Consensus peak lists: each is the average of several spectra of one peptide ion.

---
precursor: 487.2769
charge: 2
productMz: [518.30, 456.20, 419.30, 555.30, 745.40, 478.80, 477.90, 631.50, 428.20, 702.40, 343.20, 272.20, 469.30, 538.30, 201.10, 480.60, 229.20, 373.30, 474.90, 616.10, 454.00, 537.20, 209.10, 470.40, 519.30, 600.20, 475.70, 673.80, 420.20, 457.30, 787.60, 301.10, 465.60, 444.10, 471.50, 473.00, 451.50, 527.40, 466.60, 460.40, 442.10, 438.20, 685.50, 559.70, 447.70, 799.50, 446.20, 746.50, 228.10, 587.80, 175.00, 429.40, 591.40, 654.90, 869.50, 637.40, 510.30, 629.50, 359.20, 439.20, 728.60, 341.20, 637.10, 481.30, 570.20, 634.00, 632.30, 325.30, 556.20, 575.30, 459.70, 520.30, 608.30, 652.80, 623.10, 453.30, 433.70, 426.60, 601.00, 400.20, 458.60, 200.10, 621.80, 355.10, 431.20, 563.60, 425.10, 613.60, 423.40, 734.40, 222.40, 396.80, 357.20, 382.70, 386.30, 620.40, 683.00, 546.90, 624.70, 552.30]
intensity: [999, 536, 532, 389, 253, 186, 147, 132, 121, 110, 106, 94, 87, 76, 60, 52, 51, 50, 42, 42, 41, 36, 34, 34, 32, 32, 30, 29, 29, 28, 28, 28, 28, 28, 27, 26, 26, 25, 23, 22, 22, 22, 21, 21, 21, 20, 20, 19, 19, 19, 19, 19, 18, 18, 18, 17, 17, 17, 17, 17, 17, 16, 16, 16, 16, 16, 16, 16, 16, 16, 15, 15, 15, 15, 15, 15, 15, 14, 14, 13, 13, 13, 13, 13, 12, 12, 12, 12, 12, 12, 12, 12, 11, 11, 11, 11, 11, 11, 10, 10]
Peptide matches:
1. DLNIVFPR (prob. 99%)
Chemical formula: C45H72N12O12
Matched intensity: 66%
From protein: ATP-binding cassette transporter abc4 (abc4, Q9P7V2)
Taxon: Schizosaccharomyces pombe
Matched peaks:
* 201.10 = a2
* 229.20 = b2
* 272.20 = y2
* 343.20 = b3
* 373.30 = y6++
* 419.30 = y3
* 420.20 = y3 isotope
* 428.20 = a4
* 438.20 = b4-H2O
* 456.20 = b4
* 457.30 = b4 isotope
* 518.30 = y4
* 519.30 = y4 isotope
* 538.30 = b5-NH3
* 555.30 = b5
* 556.20 = b5 isotope
* 631.50 = y5
* 702.40 = b6
* 745.40 = y6
* 746.50 = y6 isotope
* 799.50 = b7

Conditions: Sampled organism(s): Schizosaccharomyces pombe. Fragmentation method: CID. Low-resolution MS/MS; allow 0.5 m/z on fragment masses.